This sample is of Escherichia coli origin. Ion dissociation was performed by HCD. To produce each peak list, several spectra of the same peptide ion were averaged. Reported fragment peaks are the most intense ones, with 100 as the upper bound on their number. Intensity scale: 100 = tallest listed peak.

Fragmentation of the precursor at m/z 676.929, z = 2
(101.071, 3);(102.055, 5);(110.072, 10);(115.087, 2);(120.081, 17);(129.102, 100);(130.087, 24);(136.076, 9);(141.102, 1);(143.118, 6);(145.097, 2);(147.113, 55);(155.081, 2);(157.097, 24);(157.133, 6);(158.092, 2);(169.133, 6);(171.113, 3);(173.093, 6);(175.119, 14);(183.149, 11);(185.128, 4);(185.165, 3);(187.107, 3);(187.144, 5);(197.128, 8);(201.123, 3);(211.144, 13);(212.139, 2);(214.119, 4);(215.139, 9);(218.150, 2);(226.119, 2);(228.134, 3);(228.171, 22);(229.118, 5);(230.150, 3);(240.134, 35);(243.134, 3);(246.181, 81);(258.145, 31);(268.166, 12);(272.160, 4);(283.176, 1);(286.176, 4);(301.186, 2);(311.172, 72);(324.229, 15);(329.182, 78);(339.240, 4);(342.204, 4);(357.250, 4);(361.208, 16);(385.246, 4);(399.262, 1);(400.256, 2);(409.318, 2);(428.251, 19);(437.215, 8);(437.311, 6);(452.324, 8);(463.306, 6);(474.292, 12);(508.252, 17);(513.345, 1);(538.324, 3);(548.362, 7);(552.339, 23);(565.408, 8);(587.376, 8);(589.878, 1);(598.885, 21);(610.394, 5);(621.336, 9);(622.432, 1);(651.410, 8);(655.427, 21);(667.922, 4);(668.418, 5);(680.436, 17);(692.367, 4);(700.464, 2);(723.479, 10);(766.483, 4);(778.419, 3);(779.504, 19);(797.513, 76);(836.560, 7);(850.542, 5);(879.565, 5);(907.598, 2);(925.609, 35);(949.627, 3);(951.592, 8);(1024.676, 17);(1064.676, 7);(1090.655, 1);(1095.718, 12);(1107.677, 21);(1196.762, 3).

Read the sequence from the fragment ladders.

From precursor m/z 676.929 and charge 2+, the neutral mass comes to 1351.843 Da.

y series from the C-terminal end, starting value H2O + H+ (19.018):
y1 147.113: +128.095 = K
y2 246.181: +99.068 = V
y3 361.208: +115.027 = D
y4 474.292: +113.084 = L/I
y5 587.376: +113.084 = L/I
y6 700.464: +113.088 = L/I
y7 797.513: +97.049 = P
y8 925.609: +128.096 = K
y9 1024.676: +99.067 = V
y10 1095.718: +71.042 = A
y11 1196.762: +101.044 = T
The whole peptide (MH+) lies 156.09 above the last y ion, matching a gap that fits R, or G + V (order open)

b ions: N-terminus first, starting mass one proton (1.007):
b? 157.097: +156.090 = a gap that fits R, or G + V (order open)
b? 258.145: +101.048 = T
b? 329.182: +71.037 = A
b? 428.251: +99.069 = V
b? 766.483: +338.232 = a stretch that the mass alone does not identify
b? 879.565: +113.082 = L/I
b? 1107.677: +228.112 = a gap that fits D + L/I, or E + V, or M + P (order open)
MH+ less water exceeds the last b ion by 227.16, corresponding to a gap that fits K + V (order open)

That gives [156.090 Da]TAVKPLLLDVK; these steps do not settle the rest. L is written for L/I.

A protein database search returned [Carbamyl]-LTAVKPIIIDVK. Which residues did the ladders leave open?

Gap 156.090 -> [Carbamyl]-L (156.090)
Whole peptide: calculated 1351.844 Da, measured 1351.843.

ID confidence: very strong
Annotation: y1+ 147.113 | y2+ 246.181 | y3+ 361.208 | y4+ 474.292 | y5+ 587.376 | y6+ 700.464 | y7+ 797.513 | y7++ 399.262 | y8+ 925.609 | y8++ 463.306 | y9+ 1024.676 | y10+ 1095.718 | y10++ 548.362 | y11+ 1196.762 | y11++ 598.885 | b1+ 157.097 | b2+ 258.145 | b3+ 329.182 | b4+ 428.251 | b7+ 766.483 | b8+ 879.565 | b10+ 1107.677 | y1-NH3+ 130.087 | y2-H2O+ 228.171 | y7-H2O+ 779.504 | y8-H2O+ 907.598 | y11-H2O++ 589.878 | b2-H2O+ 240.134 | b3-H2O+ 311.172 | b10-NH3+ 1090.655 | a1+ 129.102 | a2+ 230.150 | a3+ 301.186 | a4+ 400.256 | precursor-H2O++ 667.922 | precursor-NH3++ 668.418 | int AV-CO 143.118 | int TA-CO 145.097 | int TA-H2O 155.081 | int AV 171.113 | int TA 173.093 | int PI-CO 183.149 | int ID-CO 201.123 | int PI 211.144 | int ID 229.118 | int TAV 272.160 | int PII 324.229 | int KPI 339.240 | int IID 342.204 | int PIII 437.311 | int KPII 452.324 | int PIIID 552.339 | int PIIIDV 651.410